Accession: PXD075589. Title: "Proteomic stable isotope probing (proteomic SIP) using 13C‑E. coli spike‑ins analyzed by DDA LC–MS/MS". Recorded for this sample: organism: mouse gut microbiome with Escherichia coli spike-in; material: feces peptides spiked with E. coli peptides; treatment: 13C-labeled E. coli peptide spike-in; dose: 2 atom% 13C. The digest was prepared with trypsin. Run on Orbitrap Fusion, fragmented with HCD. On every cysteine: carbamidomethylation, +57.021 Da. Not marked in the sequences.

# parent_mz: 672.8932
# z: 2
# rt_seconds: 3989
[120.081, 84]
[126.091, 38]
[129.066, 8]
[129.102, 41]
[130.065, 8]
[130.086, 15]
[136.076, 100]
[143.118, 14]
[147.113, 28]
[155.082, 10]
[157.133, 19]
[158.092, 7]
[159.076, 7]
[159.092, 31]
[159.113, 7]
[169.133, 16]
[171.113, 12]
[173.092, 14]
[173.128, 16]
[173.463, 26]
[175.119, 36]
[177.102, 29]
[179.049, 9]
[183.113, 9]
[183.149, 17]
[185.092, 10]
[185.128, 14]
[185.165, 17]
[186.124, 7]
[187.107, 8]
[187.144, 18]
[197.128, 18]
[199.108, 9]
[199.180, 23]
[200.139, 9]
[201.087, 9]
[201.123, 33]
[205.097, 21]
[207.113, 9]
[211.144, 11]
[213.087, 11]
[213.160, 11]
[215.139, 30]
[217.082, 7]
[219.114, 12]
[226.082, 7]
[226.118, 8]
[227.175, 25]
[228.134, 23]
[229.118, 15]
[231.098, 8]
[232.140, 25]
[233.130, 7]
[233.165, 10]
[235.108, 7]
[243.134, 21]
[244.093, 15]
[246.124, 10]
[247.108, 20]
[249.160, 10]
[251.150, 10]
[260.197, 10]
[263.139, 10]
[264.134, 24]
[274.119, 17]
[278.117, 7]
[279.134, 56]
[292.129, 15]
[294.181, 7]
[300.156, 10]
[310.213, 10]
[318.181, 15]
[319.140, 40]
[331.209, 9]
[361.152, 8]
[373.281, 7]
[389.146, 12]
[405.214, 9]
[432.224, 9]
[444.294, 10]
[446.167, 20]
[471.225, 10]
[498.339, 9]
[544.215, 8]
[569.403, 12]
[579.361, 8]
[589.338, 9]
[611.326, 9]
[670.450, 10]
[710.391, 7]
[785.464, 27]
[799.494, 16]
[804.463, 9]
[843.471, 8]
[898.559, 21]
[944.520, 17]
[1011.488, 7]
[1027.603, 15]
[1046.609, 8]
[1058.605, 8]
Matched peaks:
147.113,y1
260.197,y2
373.281,y3
569.403,y5
670.450,y6
799.494,y7
898.559,y8
1027.603,y9
205.097,b2
318.181,b3
129.102,y1-H2O
130.086,y1-NH3
177.102,a2
120.081,immonium F
Hits: {"GFLEVETPVLIK": "99%"}
Elemental formula: C64H105N13O18
Calculated mass: 1343.7701 Da
Matched intensity: 20%
Bonds covered: 9 of 11
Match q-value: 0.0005
Order not fixed by the main ion series: G1-F2, P8-V9